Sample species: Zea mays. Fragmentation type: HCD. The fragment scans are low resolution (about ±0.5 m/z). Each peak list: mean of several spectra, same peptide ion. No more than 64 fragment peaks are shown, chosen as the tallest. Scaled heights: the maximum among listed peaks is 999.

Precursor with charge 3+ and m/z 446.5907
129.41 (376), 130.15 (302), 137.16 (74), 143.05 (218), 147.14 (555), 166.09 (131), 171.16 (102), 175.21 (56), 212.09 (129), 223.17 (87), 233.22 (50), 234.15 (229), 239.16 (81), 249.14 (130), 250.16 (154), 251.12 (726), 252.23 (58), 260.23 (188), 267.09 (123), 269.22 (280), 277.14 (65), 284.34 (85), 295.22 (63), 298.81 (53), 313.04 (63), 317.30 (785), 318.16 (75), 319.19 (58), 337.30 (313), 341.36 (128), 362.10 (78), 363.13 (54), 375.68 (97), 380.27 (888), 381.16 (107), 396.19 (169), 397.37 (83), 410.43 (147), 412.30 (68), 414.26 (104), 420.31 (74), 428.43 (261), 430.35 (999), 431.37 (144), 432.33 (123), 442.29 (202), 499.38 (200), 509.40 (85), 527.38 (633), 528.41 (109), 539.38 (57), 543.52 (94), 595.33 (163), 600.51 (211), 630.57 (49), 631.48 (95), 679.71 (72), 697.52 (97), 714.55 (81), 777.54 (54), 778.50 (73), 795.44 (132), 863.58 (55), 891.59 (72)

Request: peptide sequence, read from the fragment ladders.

The neutral mass of the precursor (m/z 446.5907, 3+) is 1336.750 Da.

y series (read from the C-terminus; start 19.018, water plus a proton):
y1 147.14: +128.12 = K/Q
y2 260.23: +113.09 = L/I
y3 317.30: +57.07 = G
y4 430.35: +113.05 = L/I
y5 543.52: +113.17 = L/I
y6 600.51: +56.99 = G
y7 714.55: +114.04 = N
Final y -> MH+: 623.21 = an unread stretch

Beginning at a proton (1.007), read the b ions from the N-terminus:
b2 251.12: +250.11 = perhaps C + F, or C + M(+15.99), or H + L/I, or S + Y (order unknown)
b3 380.27: +129.15 = E
b4 527.38: +147.11 = F
b? 795.44: +268.06 = perhaps H + M (order unknown)

Across the two ladders, b 527.38 to the complement of y 714.55: 96.83 = P

Together the steps give [250.11 Da]EFPNGLLGL(K/Q), with each open stretch written as its mass. Read L as L or I.

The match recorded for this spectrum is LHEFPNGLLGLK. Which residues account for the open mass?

LH weighs 250.143, for the gap of 250.11.
Calculated mass 1336.750 Da; observed 1336.750 Da.

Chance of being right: 99%
Identified fragments: 130.15 -> y1-17 | 147.14 -> y1 | 223.17 -> a2 | 233.22 -> b2-18 | 251.12 -> b2 | 260.23 -> y2 | 317.30 -> y3 | 380.27 -> b3 | 381.16 -> b3 iso1 | 412.30 -> y4-18 | 430.35 -> y4 | 431.37 -> y4 iso1 | 509.40 -> b4-18 | 527.38 -> b4 | 528.41 -> b4 iso1 | 543.52 -> y5 | 600.51 -> y6 | 697.52 -> y7-17 | 714.55 -> y7 | 778.50 -> b7-17 | 795.44 -> b7 | 891.59 -> b8-17